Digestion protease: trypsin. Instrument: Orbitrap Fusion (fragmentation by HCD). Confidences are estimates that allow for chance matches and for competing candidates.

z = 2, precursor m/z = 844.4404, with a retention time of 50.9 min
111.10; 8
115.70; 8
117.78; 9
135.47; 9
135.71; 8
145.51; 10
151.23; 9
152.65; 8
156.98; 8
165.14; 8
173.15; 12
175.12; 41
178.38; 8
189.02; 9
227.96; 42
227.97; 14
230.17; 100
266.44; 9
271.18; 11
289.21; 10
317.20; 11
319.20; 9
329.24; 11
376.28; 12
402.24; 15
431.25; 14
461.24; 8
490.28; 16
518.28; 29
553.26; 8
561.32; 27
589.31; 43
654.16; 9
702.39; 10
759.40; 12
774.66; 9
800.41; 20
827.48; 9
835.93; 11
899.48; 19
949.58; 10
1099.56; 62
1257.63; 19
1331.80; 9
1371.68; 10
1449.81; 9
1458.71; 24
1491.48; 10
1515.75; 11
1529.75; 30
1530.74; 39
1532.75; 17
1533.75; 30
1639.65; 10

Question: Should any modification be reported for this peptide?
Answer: Yes. What should be reported: a TMT 6/10/11-plex tag on the N-terminus and carbamidomethylation on C8.

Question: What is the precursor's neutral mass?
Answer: Taking the proton mass 1.00728 off the m/z and then multiplying by 2 gives 1686.866 Da.

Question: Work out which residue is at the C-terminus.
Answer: Arginine [R].

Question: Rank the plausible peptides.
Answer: [+229.1629]-SNSAPNVC[+57.0215]INNIR (prob. 99%)

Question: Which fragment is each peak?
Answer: 175.12 [y1]; 402.24 [y3]; 1099.56 [y9]; 1257.63 [y11]; 1371.68 [y12]; 317.20 [b1]; 431.25 [b2]; 518.28 [b3]; 589.31 [b4]; 800.41 [b6]; 899.48 [b7]; 271.18 [y2-NH3]; 289.21 [a1]; 490.28 [a3]; 561.32 [a4]; 835.93 [precursor-NH3^2]; 230.17 [whole tag]